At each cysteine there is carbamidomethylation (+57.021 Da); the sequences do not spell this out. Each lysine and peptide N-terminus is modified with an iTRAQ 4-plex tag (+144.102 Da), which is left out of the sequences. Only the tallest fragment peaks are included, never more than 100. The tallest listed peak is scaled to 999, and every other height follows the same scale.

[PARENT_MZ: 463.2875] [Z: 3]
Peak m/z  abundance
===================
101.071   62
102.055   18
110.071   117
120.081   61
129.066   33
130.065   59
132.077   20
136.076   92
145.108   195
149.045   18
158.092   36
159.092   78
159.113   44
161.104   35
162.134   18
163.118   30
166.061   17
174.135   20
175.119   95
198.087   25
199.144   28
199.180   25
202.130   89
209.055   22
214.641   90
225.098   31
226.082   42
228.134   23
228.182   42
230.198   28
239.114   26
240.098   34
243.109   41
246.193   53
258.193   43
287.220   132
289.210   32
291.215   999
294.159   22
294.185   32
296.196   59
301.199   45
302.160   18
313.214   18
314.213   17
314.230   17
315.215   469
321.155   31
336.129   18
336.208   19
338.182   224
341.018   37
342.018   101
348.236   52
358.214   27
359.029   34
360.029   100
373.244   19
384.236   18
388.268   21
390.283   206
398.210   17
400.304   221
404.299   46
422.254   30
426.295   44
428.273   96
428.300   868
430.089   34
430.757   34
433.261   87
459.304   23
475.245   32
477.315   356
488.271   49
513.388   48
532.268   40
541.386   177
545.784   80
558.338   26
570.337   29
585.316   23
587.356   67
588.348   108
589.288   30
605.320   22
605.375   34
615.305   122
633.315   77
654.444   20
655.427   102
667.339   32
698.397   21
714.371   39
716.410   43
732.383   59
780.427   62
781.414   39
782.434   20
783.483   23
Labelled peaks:
- 291.215: y1 +K
- 390.283: y2 +V
- 477.315: y3 +S
- 605.375: y4 +Q
- 202.130: b1 +G
- 315.215: b2 +L
- 428.300: b3 +L
- 541.386: b4 +I
- 655.427: b5 +N
- 783.483: b6 +Q
- 459.304: y3-H2O
- 588.348: y4-NH3
- 294.185: y4-H2O²⁺
- 716.410: y5-NH3
- 358.214: y5-H2O²⁺
- 174.135: a1
- 287.220: a2
- 400.304: a3
- 513.388: a4
- 228.134: internal IN
- 243.109: internal NQ
- 101.071: Q immonium
- 145.108: cleaved tag
Top hit: GLLINQQSVK
Reliability: almost certain
Modifications: only the fixed ones | Intensity explained: 56% | Cleavages seen: 9 of 9 | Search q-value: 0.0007 | Protein: Tektin-like protein 1 (Tektl1, Q9D4K7) | Location: 171-180 | Protein's organism: Mus musculus | Order not shown by the fragments: none

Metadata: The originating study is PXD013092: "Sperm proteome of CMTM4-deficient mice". In terms of species, the sample is from Mus musculus. Sample details: material: sperm; itraq mix: Cmtm4 knockout and wild type. Peptides were produced with trypsin as the protease. Analysis was carried out on Q Exactive.